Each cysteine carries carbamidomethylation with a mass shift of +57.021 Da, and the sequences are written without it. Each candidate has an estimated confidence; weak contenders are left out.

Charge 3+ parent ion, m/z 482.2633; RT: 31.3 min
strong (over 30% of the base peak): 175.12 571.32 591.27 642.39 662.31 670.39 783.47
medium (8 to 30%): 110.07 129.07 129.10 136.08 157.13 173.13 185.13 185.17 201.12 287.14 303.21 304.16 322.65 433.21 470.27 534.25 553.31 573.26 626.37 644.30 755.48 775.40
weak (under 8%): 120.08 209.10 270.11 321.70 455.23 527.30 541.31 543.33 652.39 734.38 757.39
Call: ARLETVLAGTEER 0.99
Mods: none
Molecular formula: C60H105N19O22
Monoisotopic mass: 1443.7682 Da
Intensity explained: 84%
Bonds covered: 9 of 12
Protein: ATPase involved in DNA repair (FRAAL0957, Q0RS42)
Precursor neutral mass: 1443.768 Da
Stretches of unproven order: A1-E4
Peaks accounted for: 129.07 internal AG, 157.13 internal LA-CO, 173.13 internal TV-CO, 175.12 y1, 185.13 internal LA, 201.12 internal TV, 287.14 y2-NH3, 304.16 y2, 322.65 y6-H2O++, 433.21 y3, 470.27 b4, 534.25 y4, 543.33 a5, 553.31 b5-H2O, 571.32 b5, 573.26 y5-H2O, 591.27 y5, 642.39 a6, 644.30 y6-H2O, 662.31 y6, 670.39 b6, 755.48 a7, 757.39 y7-H2O, 775.40 y7, 783.47 b7

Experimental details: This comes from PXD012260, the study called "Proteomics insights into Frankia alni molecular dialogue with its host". The sample material stems from Frankia alni ACN14a. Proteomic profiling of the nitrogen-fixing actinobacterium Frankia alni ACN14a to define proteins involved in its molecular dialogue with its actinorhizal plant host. Sample details: strain: ACN14a. Protein cleavage by trypsin. Acquisition was done on Q Exactive.